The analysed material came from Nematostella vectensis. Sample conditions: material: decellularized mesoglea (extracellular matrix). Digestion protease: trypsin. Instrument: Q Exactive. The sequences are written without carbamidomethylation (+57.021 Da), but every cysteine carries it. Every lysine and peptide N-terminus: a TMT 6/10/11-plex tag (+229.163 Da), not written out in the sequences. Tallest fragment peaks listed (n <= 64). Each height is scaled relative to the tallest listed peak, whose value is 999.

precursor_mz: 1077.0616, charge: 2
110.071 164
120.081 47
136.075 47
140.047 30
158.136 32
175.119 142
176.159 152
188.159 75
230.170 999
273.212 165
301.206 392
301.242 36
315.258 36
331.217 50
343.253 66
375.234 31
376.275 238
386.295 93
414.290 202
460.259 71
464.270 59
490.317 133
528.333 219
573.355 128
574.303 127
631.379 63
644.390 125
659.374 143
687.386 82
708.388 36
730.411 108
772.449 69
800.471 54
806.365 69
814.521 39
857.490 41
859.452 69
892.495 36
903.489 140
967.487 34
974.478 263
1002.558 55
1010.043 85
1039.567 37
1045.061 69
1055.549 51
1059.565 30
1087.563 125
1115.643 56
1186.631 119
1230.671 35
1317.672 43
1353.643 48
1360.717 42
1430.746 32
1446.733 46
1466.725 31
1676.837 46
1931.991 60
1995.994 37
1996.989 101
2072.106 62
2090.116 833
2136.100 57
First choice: TENILGMTGALW(+31.99)TETVR (0.35)
Measured neutral mass: 2152.109 Da
Ions assigned: 175.119 is y1, 230.170 is whole tag, 331.217 is b1, 375.234 is y3, 460.259 is b2, 574.303 is b3, 687.386 is b4, 800.471 is b5, 806.365 is y6-NH3, 857.490 is b6, 1353.643 is y12, 1466.725 is y13, 1676.837 is y15-NH3